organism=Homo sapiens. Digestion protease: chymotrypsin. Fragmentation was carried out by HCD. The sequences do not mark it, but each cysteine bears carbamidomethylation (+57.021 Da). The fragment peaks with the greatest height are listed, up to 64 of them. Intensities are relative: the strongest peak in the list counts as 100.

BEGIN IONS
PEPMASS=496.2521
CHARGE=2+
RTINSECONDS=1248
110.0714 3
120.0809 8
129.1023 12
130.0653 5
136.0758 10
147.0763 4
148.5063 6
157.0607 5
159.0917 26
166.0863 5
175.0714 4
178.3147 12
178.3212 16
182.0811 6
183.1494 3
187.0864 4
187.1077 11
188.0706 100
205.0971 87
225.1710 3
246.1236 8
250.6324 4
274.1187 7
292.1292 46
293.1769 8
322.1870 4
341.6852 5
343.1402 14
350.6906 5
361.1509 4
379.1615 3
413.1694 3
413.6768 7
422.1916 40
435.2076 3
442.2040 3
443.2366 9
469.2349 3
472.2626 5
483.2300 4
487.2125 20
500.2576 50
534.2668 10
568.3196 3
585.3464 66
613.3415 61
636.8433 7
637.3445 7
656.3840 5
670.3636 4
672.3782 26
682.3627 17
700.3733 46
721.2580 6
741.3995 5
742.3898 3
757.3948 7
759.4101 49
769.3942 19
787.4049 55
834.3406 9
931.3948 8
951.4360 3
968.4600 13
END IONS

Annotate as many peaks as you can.
y1 +W (205.0971) | y2 +S (292.1292) | y3 +S (379.1615) | b4 (443.2366) | b5 +G (500.2576) | b5(2+) (250.6324) | b6 +I (613.3415) | b7 +S (700.3733) | b7(2+) (350.6906) | b8 +S (787.4049) | y1-H2O (187.0864) | y2-H2O (274.1187) | y3-H2O (361.1509) | b5-NH3 (483.2300) | b7-H2O (682.3627) | b7-H2O(2+) (341.6852) | b8-H2O (769.3942) | a5 (472.2626) | a6 (585.3464) | a7 (672.3782) | a8 (759.4101) | internal-SS-CO (147.0763) | internal-SS-H2O (157.0607) | internal-SS (175.0714) | Imm-W (159.0917)

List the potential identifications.
RASQGISSW
Conf.: very high